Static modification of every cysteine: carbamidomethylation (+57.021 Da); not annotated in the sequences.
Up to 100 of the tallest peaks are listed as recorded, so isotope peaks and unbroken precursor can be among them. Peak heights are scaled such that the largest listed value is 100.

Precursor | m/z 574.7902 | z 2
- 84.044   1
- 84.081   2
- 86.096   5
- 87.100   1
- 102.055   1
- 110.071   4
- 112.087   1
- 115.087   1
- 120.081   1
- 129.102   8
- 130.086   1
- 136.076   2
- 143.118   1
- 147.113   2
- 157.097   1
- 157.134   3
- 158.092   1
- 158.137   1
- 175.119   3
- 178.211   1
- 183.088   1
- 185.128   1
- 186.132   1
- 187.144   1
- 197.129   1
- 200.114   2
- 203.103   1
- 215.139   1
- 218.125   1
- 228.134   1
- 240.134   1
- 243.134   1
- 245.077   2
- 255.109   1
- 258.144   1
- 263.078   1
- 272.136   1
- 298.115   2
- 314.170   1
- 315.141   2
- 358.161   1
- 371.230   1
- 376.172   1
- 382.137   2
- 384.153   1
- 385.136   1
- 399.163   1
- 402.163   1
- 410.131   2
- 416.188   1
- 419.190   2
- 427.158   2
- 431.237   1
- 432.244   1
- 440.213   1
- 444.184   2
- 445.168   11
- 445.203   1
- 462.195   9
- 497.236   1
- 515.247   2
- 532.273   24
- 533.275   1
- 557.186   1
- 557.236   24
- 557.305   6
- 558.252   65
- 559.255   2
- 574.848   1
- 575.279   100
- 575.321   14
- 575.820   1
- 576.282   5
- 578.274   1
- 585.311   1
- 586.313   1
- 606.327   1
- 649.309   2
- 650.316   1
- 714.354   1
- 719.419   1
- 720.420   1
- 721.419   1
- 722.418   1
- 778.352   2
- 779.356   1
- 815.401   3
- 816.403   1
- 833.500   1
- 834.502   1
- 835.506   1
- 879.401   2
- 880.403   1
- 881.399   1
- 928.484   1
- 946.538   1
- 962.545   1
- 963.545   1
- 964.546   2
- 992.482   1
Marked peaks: -
Call: unknown

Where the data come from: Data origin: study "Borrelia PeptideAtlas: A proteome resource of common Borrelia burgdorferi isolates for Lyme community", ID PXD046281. The sample originates from Borreliella burgdorferi. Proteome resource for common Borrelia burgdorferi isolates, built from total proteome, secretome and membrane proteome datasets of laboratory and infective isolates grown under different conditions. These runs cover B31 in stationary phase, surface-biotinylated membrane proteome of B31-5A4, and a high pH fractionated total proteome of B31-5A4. Conditions of this sample: run type: fraction series; strain: B31-5A4; extract: total proteome, high pH reversed-phase fractionation; fraction: fraction 1.